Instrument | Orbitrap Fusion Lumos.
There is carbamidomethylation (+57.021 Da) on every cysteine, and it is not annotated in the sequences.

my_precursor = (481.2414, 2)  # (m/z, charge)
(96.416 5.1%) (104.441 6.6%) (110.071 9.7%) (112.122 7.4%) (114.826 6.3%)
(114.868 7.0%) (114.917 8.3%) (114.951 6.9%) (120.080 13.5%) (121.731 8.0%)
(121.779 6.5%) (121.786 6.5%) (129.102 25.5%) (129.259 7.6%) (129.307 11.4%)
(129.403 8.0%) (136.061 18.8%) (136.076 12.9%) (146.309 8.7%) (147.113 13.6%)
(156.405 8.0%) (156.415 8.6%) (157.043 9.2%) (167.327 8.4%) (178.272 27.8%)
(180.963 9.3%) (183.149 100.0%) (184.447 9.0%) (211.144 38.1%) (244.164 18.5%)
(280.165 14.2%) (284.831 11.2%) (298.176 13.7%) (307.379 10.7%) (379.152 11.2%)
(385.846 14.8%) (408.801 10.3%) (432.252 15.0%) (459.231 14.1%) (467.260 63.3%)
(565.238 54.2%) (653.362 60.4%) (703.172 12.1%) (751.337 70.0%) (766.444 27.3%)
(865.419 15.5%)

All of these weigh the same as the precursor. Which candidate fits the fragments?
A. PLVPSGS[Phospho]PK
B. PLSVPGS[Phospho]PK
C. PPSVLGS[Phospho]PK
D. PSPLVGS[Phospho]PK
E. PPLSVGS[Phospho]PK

Choose B, PLSVPGS[Phospho]PK.

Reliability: firm, 99%
Fragment annotation: 129.102 [y1-H2O], 147.113 [y1], 183.149 [a2], 211.144 [b2], 244.164 [y2], 280.165 [b3-H2O], 298.176 [b3], 432.252 [prec-H3PO4^2], 467.260 [y5-H3PO4], 565.238 [y5], 653.362 [y7-H3PO4], 751.337 [y7], 766.444 [y8-H3PO4]